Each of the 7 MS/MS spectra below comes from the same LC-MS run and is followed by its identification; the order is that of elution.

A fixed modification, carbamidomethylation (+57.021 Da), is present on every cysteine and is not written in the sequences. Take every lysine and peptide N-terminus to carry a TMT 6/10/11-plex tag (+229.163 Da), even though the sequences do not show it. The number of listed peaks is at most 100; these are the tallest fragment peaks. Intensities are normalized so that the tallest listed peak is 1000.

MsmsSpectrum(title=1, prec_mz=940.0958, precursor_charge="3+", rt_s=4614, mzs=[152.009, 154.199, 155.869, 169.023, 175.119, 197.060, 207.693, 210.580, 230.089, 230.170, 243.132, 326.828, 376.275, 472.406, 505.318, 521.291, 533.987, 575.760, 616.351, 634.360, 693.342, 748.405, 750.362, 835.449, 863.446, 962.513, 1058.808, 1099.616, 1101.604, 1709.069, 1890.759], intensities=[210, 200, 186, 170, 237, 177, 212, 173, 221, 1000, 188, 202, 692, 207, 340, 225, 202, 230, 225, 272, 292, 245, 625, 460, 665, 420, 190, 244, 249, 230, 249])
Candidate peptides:
* YQGDGIVEDDEETM[Oxidation]ENNEEK	90%
Molecular formula: C110[13C]8H182N26[15N]2O49S; Matched intensity: 58%; Bond coverage: 9 of 19; Observed mass: 2817.266 Da
Assignments:
- y_1, 376.275
- y_2, 505.318
- y_3, 634.360
- y_4, 748.405
- b_2, 521.291
- b_4, 693.342
- b_5, 750.362
- b_6, 863.446
- b_7, 962.513
- y_3-H2O, 616.351
- a_6, 835.449
- whole tag, 230.170

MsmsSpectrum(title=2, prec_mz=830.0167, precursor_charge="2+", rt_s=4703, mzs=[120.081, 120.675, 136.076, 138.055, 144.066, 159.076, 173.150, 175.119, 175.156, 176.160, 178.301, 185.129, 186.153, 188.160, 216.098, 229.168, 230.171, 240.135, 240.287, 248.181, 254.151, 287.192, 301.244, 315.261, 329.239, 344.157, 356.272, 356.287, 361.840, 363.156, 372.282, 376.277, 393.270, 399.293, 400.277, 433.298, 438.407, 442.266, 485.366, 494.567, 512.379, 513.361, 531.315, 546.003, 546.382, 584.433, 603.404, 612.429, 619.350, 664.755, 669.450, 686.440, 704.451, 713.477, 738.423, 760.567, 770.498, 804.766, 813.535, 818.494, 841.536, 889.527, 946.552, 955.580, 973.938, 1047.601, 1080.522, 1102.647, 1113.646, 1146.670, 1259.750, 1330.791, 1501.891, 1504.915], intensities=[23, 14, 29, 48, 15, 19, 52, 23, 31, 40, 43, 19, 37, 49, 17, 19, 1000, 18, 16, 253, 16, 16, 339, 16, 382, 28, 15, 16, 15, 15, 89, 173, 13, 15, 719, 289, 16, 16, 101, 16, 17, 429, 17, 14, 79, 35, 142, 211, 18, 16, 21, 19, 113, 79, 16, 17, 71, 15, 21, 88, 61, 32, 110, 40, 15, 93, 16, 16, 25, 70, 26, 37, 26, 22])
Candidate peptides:
* VAIVTGANTGIGK	99%
Molecular formula: C68[13C]8H133N17[15N]2O21; Matched intensity: 81%; Bond coverage: 12 of 12; Observed mass: 1658.019 Da
Assignments:
- y_1, 376.277
- y_2, 433.298
- y_3, 546.382
- y_4, 603.404
- y_5, 704.451
- y_6, 818.494
- y_7, 889.527
- y_8, 946.552
- y_9, 1047.601
- y_10, 1146.670
- y_11, 1259.750
- y_12, 1330.791
- b_1, 329.239
- b_2, 400.277
- b_3, 513.361
- b_4, 612.429
- b_5, 713.477
- b_6, 770.498
- b_7, 841.536
- b_8, 955.580
- b_10, 1113.646
- y_5-H2O, 686.440
- a_1, 301.244
- a_2, 372.282
- a_3, 485.366
- a_4, 584.433
- a_7, 813.535
- internal TG, 159.076
- internal AI, 185.129
- internal NT, 216.098
- internal TGAN, 344.157
- whole tag, 230.171

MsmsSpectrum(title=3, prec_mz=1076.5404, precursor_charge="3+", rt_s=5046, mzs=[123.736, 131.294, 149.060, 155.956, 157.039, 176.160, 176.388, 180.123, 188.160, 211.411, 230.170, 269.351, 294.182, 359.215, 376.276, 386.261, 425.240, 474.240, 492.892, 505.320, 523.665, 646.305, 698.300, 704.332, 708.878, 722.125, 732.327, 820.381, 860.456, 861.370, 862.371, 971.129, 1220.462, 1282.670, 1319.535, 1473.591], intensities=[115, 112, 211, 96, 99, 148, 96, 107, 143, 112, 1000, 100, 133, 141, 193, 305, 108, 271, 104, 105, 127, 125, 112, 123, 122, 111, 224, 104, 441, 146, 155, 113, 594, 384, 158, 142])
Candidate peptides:
* EDEEEEDDVATPKPPVEPEEEK	90%
Molecular formula: C130[13C]12H222N27[15N]3O54; Matched intensity: 59%; Bond coverage: 10 of 21; Observed mass: 3226.599 Da
Assignments:
- y_1, 376.276
- y_2, 505.320
- y_5, 860.456
- y_9, 1282.670
- b_1, 359.215
- b_2, 474.240
- b_4, 732.327
- b_5, 861.370
- b_8, 1220.462
- b_9, 1319.535
- a_4, 704.332
- internal PPV, 294.182
- whole tag, 230.170
- b_5 M+1, 862.371

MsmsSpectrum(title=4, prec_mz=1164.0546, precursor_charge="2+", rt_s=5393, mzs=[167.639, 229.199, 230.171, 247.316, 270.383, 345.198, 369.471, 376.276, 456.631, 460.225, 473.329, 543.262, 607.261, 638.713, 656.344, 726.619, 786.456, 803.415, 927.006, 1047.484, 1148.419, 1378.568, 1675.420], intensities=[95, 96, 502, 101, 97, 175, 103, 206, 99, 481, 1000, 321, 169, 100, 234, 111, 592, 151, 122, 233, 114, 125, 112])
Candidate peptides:
* DDM[Oxidation]IFEDCGNVPSEPK	90%
Molecular formula: C93[13C]8H157N21[15N]2O35S2; Matched intensity: 76%; Bond coverage: 6 of 15; Observed mass: 2326.095 Da
Assignments:
- y_1, 376.276
- y_2, 473.329
- y_5, 786.456
- b_1, 345.198
- b_2, 460.225
- b_3, 607.261
- b_3-CH4SO, 543.262
- b_4-CH4SO, 656.344
- b_5-CH4SO, 803.415
- b_7-CH4SO, 1047.484
- whole tag, 230.171

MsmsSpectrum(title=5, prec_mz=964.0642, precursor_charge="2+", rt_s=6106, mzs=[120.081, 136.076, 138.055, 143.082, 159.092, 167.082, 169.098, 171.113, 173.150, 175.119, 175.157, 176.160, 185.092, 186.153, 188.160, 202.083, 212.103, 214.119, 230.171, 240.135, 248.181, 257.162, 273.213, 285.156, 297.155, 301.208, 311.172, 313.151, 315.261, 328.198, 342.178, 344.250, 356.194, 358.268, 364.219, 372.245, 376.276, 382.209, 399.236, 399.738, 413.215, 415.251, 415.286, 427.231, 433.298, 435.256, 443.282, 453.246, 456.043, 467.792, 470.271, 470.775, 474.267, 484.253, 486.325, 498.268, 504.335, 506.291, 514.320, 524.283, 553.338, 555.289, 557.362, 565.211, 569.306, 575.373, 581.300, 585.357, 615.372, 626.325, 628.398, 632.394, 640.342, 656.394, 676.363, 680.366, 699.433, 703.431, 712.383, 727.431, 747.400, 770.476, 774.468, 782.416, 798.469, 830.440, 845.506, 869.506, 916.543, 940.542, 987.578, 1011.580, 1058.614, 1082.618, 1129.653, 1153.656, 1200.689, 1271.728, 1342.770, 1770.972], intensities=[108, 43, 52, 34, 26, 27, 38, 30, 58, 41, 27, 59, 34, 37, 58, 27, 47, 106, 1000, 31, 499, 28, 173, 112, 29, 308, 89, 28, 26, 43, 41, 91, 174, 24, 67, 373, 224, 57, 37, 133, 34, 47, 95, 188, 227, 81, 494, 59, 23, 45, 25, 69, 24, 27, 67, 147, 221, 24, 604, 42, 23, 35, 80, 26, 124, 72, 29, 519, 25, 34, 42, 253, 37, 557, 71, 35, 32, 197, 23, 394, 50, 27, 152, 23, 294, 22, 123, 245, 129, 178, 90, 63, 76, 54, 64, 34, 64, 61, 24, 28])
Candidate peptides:
* AAAAAAAAAAAAAAAGAAGK	99%
Molecular formula: C77[13C]8H145N23[15N]2O25; Matched intensity: 70%; Bond coverage: 19 of 19; Observed mass: 1926.114 Da
Assignments:
- y_1, 376.276
- y_2, 433.298
- y_3, 504.335
- y_4, 575.373
- y_5, 632.394
- y_6, 703.431
- y_7, 774.468
- y_8, 845.506
- y_9, 916.543
- y_10, 987.578
- y_11, 1058.614
- y_12, 1129.653
- y_13, 1200.689
- y_14, 1271.728
- y_15, 1342.770
- b_1, 301.208
- b_2, 372.245
- b_3, 443.282
- b_4, 514.320
- b_5, 585.357
- b_6, 656.394
- b_7, 727.431
- b_8, 798.469
- b_9, 869.506
- b_10, 940.542
- b_11, 1011.580
- b_12, 1082.618
- b_13, 1153.656
- y_1-H2O, 358.268
- y_3-H2O, 486.325
- y_4-H2O, 557.362
- y_5-NH3, 615.372
- a_1, 273.213
- a_2, 344.250
- a_3, 415.286
- a_6, 628.398
- a_7, 699.433
- a_8, 770.476
- internal AA, 143.082
- internal AAA, 214.119
- internal AAAA, 285.156
- whole tag, 230.171

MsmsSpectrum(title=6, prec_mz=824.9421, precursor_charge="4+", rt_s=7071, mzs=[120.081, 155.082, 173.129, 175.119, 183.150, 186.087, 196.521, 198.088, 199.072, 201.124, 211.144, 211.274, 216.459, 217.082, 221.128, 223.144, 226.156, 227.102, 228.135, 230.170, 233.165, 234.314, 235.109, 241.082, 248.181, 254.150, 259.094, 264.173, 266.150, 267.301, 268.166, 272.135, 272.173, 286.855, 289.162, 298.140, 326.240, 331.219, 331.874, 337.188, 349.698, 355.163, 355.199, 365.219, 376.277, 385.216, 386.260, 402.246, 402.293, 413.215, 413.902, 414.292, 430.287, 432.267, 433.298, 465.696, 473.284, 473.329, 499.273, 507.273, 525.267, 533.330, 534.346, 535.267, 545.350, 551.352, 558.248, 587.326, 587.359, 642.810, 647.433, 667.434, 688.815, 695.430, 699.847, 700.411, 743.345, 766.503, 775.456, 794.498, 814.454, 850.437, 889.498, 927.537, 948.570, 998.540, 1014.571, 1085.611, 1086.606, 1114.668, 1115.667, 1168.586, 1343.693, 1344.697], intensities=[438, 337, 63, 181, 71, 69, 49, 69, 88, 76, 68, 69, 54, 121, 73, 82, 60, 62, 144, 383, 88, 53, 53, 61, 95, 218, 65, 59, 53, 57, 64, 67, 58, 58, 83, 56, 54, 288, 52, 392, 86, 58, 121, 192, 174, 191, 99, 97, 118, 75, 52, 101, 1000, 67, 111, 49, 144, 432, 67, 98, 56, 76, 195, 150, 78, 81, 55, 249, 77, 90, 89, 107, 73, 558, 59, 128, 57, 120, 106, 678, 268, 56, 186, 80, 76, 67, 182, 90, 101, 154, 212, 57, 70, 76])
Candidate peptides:
* TVPPAVPGVTFLSGGQSEEEASLNLNAINR	99%
Molecular formula: C141[13C]4H235N38[15N]O48; Matched intensity: 60%; Bond coverage: 16 of 29; Observed mass: 3295.739 Da
Assignments:
- y_1, 175.119
- y_2, 289.162
- y_3, 402.246
- y_4, 473.284
- y_5, 587.326
- y_6, 700.411
- y_7, 814.454
- y_8, 927.537
- y_9, 1014.571
- y_10, 1085.611
- y_12, 1343.693
- b_1, 331.219
- b_2, 430.287
- b_5, 695.430
- b_6, 794.498
- b_8, 948.570
- y_2-NH3, 272.135
- y_3-NH3, 385.216
- y_9-NH3++, 499.273
- a_2, 402.293
- a_5, 667.434
- a_6, 766.503
- internal PG, 155.082
- internal VT-CO, 173.129
- internal GQ, 186.087
- internal SE-H2O, 199.072
- internal VT, 201.124
- internal SE, 217.082
- internal LN, 228.135
- internal EE-H2O, 241.082
- internal VPG, 254.150
- internal EE, 259.094
- internal PPA, 266.150
- internal PAV, 268.166
- internal PGVT, 355.199
- internal VPPA, 365.219
- internal NLNA, 413.215
- imm. F, 120.081
- whole tag, 230.170
- y_10 M+1, 1086.606
- y_12 M+1, 1344.697

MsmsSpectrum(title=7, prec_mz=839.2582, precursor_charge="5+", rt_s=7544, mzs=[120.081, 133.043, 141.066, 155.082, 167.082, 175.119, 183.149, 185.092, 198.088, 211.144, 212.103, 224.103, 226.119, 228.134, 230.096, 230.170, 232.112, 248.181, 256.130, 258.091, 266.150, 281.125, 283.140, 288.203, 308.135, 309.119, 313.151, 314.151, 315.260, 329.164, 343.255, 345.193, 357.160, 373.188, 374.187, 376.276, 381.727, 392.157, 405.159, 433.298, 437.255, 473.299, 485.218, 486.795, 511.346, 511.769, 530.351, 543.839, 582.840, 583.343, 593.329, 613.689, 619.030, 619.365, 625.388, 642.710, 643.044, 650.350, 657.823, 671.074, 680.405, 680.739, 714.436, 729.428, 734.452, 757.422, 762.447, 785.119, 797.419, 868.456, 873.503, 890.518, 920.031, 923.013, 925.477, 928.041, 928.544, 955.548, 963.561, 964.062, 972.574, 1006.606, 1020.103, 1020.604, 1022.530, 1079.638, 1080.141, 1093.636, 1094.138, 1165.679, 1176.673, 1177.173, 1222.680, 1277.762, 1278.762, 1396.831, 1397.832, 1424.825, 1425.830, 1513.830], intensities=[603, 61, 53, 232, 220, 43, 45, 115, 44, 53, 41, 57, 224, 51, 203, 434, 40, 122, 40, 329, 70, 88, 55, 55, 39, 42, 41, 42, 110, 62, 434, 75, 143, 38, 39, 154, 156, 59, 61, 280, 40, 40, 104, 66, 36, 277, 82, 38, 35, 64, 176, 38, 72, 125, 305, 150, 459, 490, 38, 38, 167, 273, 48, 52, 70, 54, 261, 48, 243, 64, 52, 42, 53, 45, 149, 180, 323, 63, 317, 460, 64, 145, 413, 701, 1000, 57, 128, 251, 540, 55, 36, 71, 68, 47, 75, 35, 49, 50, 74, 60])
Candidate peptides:
* LPANHPLLTGQRVLDALFPCVQGGTTAIPGAFGCGK	90%
Molecular formula: C182[13C]8H305N49[15N]2O51S2; Matched intensity: 75%; Bond coverage: 17 of 35; Observed mass: 4191.255 Da
Assignments:
- y_1, 376.276
- y_2, 433.298
- y_3, 593.329
- y_4, 650.350
- y_5, 797.419
- y_6, 868.456
- y_7, 925.477
- y_8, 1022.530
- y_8++, 511.769
- b_1, 343.255
- b_3, 511.346
- b_4, 625.388
- b_5, 762.447
- b_5++, 381.727
- b_7++, 486.795
- b_15++, 928.041
- b_15+++, 619.030
- b_16++, 963.561
- b_16+++, 642.710
- b_17++, 1020.103
- b_17+++, 680.405
- b_18++, 1093.636
- b_18+++, 729.428
- a_1, 315.260
- a_5, 734.452
- internal PG, 155.082
- internal PL-CO, 183.149
- internal PL, 211.144
- internal PGA, 226.119
- internal VQ, 228.134
- internal PC-CO, 230.096
- internal PC, 258.091
- internal PAN, 283.140
- internal PCV, 357.160
- internal PGAF, 373.188
- internal FPC, 405.159
- internal PCVQ, 485.218
- imm. F, 120.081
- imm. C(cam), 133.043
- whole tag, 230.170
- b_15+++ M+1, 619.365
- b_17+++ M+1, 680.739
- b_15++ M+1, 928.544
- b_16++ M+1, 964.062
- b_17++ M+1, 1020.604
- b_18++ M+1, 1094.138

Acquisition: The analysed material came from Mus musculus. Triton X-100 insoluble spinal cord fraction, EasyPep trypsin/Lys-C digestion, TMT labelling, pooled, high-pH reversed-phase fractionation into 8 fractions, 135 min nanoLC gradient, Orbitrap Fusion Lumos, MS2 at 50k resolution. Sample conditions: material: spinal cord, Triton X-100 insoluble fraction; extract: 0.5% Triton X-100 insoluble fraction. Digestion was done with trypsin. Which instrument? Orbitrap Fusion Lumos.